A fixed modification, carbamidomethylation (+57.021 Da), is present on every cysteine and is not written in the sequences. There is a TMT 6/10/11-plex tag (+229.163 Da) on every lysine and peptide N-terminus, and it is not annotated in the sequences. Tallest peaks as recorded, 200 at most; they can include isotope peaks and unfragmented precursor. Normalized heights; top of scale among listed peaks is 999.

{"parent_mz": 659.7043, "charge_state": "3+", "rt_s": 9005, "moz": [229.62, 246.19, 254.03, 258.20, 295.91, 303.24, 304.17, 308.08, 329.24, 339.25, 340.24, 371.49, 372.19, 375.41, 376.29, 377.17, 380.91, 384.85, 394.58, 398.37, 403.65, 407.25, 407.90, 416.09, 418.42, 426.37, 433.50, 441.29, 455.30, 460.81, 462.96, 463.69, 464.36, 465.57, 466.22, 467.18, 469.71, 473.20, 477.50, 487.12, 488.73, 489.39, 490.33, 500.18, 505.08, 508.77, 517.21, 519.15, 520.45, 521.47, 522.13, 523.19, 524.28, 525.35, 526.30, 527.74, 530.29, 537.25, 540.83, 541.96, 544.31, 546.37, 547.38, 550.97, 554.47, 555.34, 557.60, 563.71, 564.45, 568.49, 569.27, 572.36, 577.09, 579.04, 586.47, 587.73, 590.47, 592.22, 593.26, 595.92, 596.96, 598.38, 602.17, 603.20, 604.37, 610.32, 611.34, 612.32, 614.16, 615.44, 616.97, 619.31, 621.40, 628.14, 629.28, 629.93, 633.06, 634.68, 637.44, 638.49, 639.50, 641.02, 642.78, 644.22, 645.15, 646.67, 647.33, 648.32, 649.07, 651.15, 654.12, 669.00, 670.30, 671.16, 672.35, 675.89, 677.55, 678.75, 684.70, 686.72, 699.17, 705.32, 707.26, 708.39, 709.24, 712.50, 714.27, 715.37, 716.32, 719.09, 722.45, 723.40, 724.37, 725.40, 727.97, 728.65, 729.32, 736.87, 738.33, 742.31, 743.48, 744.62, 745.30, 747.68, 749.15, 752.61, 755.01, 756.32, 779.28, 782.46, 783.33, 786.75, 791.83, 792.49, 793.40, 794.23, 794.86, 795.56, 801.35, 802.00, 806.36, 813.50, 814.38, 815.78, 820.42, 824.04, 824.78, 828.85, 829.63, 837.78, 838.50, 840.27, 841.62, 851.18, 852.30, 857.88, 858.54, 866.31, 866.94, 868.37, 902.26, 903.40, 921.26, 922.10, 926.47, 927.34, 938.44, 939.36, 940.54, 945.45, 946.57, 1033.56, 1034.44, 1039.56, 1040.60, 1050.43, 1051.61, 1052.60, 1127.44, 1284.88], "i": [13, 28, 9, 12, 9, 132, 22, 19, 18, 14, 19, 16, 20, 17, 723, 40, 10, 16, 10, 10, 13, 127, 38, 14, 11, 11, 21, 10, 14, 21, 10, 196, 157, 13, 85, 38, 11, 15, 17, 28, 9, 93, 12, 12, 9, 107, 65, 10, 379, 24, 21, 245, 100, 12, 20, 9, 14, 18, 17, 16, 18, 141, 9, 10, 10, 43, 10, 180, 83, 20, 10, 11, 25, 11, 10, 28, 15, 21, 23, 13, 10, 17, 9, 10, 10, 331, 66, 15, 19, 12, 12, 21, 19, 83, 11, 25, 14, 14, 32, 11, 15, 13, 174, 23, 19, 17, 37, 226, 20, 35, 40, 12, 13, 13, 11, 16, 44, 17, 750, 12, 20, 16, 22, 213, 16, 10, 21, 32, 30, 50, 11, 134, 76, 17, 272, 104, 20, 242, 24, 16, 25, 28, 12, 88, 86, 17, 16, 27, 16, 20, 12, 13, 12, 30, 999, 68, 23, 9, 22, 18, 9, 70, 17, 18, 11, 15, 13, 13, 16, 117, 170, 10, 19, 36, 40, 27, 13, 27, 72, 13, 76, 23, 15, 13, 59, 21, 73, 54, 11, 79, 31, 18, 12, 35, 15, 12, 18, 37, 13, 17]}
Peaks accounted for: y_2 at 246.19, y_3 at 303.24, y_4 at 466.22, y_5 at 523.19, y_6 at 610.32, y_7 at 723.40, y_9 at 938.44, b_6 at 813.50, b_6(2+) at 407.25, b_7 at 926.47, b_8 at 1039.56, b_8(2+) at 520.45, b_9(2+) at 563.71, b_10(2+) at 628.14, b_11(2+) at 684.70, b_12(2+) at 727.97, b_13-H2O(2+) at 747.68, y_5 M+1 at 524.28, y_6 M+1 at 611.34, b_6 M+1 at 814.38, b_7 M+1 at 927.34, y_9 M+1 at 939.36, b_8 M+1 at 1040.60
Leading candidate: TSPVQALLSQLSGYGAR
Match confidence: strong, 90%
Modified residues: only the fixed ones
Theoretical neutral mass: 1976.0894 Da
Precursor error: +0.9 ppm
Intensity explained: 32%
Backbone bonds with an ion: 10 of 16
Organism: Paratrimastix pyriformis
Observed mass: 1976.091 Da

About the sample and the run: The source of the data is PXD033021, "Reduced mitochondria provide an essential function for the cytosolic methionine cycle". Material from Paratrimastix pyriformis was analysed. Sample details: material: cells; tmt channels: differential centrifugation subcellular fractions (LOPIT). The proteins underwent trypsin digestion. Acquired on Orbitrap Fusion with CID. Low-resolution MS/MS; allow 0.5 m/z on fragment masses.